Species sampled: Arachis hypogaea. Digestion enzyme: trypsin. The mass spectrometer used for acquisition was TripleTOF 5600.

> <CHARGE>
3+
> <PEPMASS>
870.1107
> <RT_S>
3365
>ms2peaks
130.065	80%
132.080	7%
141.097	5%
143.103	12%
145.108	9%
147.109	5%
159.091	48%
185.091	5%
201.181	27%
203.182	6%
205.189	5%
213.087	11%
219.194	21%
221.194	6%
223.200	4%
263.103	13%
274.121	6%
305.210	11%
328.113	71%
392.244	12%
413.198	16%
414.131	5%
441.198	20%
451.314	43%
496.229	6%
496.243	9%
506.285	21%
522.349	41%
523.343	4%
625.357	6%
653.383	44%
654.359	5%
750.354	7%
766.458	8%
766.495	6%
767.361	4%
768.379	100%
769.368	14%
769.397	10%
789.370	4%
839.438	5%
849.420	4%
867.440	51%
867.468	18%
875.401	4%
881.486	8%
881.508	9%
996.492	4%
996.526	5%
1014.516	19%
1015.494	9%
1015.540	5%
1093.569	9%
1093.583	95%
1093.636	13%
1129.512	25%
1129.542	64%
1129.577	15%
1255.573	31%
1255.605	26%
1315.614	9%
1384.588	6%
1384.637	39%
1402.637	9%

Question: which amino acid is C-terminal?
Lysine, K.

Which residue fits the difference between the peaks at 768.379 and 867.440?
The step is 99.061; valine (V) has residue mass 99.068 and matches it.

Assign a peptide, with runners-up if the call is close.
[iTRAQ8plex]-SNFDVFDWSIPDDLMAK[iTRAQ8plex] - 0.99

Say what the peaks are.
159.091 is imm. W | 185.091 is internal-PD-CO | 213.087 is internal-PD | 263.103 is internal-FD | 305.210 is whole tag | 328.113 is internal-PDD | 392.244 is b1+ | 413.198 is internal-SIPD | 441.198 is internal-IPDD | 451.314 is y1+ | 506.285 is b2+ | 522.349 is y2+ | 625.357 is a3+ | 653.383 is y3+ | 750.354 is b4-H2O+ | 766.495 is y4+ | 768.379 is b4+ | 849.420 is b5-H2O+ | 867.440 is b5+ | 881.508 is y5+ | 996.492 is b6-H2O+ | 996.526 is y6+ | 1014.516 is b6+ | 1093.583 is y7+ | 1129.542 is b7+ | 1315.614 is b8+ | 1384.637 is b9-H2O+ | 1402.637 is b9+